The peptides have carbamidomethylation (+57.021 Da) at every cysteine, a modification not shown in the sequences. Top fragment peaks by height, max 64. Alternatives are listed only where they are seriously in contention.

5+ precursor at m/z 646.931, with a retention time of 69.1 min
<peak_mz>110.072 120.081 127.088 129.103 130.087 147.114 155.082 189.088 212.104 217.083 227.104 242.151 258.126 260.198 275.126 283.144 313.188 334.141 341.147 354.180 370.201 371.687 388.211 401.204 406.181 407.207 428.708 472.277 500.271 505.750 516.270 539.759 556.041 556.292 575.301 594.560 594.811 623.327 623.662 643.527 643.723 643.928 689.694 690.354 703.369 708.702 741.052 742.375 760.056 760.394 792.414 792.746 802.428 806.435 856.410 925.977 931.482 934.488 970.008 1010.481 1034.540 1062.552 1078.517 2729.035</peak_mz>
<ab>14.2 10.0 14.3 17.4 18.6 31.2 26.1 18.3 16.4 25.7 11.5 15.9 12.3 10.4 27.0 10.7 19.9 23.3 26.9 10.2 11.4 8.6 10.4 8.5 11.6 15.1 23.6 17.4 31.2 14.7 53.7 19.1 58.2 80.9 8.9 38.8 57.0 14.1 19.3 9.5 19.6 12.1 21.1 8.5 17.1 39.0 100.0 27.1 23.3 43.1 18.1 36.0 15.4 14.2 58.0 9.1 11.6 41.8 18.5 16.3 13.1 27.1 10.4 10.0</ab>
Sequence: HHLQPENPGPGGAAPSLEQNRGREPEASGLK - 90%
PTMs: none; Calculated monoisotopic mass: 3229.5977 Da
Fragment assignments: 147.114 = y1 | 260.198 = y2 | 934.488 = y17 2+ | 623.327 = y17 3+ | 970.008 = y18 2+ | 689.694 = y20 3+ | 1062.552 = y21 2+ | 708.702 = y21 3+ | 741.052 = y22 3+ | 760.056 = y23 3+ | 792.414 = y24 3+ | 275.126 = b2 | 388.211 = b3 | 516.270 = b4 | 371.687 = b6 2+ | 856.410 = b7 | 428.708 = b7 2+ | 1010.481 = b9 | 505.750 = b9 2+ | 129.103 = y1-H2O | 130.087 = y1-NH3 | 407.207 = y8-NH3 2+ | 925.977 = y17-NH3 2+ | 370.201 = b3-H2O | 643.527 = precursor-NH3 5+ | 127.088 = int. PG-CO | 155.082 = int. PG | 212.104 = int. NP | 227.104 = int. PE | 242.151 = int. LQ | 283.144 = int. PGGA | 341.147 = int. PEN | 354.180 = int. PGGAA | 110.072 = Imm-H | 623.662 = y17 3+ isotope | 643.723 = precursor-NH3 5+ isotope | 643.928 = precursor-NH3 5+ 2nd isotope | 760.394 = y23 3+ isotope | 792.746 = y24 3+ isotope

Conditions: Sample: Homo sapiens. Conditions of this sample: method: Q Exactive, LC-MS/MS. Digestion of the proteins employed trypsin. The fragments were produced by HCD.